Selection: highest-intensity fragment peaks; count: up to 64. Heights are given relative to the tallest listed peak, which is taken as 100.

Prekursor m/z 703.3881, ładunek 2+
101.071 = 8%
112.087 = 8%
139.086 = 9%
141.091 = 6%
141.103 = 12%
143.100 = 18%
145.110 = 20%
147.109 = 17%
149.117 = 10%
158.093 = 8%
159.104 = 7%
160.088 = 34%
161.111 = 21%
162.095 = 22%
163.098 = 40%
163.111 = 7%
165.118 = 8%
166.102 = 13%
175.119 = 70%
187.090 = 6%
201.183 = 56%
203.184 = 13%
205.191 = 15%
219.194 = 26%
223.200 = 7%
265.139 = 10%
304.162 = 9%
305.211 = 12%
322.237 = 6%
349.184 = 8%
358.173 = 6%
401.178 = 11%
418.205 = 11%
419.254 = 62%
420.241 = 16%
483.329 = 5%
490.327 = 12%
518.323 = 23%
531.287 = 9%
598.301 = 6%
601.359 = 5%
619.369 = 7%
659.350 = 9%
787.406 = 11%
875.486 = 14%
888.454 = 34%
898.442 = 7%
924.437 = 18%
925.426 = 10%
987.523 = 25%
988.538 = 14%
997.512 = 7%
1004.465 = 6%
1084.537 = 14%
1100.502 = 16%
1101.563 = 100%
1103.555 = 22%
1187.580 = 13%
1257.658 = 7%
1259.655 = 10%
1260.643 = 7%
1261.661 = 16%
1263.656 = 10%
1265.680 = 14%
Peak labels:
101.07	imm(Q)
112.09	imm(R-NH3)
158.09	y1-NH3
175.12	y1
304.16	y2
305.21	tag ion
358.17	internal TQQ
401.18	y3-NH3
418.21	y3
419.25	b1
490.33	a2
518.32	b2
531.29	y4
601.36	b3-H2O
619.37	b3
659.35	y5
787.41	y6
875.49	b5
888.45	y7
987.52	y8
Proposed peptides:
* [iTRAQ8plex]-NVTQQINER (0.99)
Calculated monoisotopic mass: 1404.7628 Da | Explained intensity: 33% | Cleavages seen: 8 of 8 | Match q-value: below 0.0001 | Measured neutral mass: 1404.762 Da | Residues whose order the peaks leave open: none

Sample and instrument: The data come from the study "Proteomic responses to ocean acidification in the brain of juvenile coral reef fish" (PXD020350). Source organism: Acanthochromis polyacanthus. Conditions of this sample: material: whole brain; time: juvenile, 5 weeks old; extract: protein, tryptic peptides, SCX fractionated; mixed channels: control and elevated CO2 (short-term, long-term, inter-generational) for sensitive and tolerant parental phenotypes. Proteolytic enzyme: trypsin. Spectrometer: Q Exactive HF.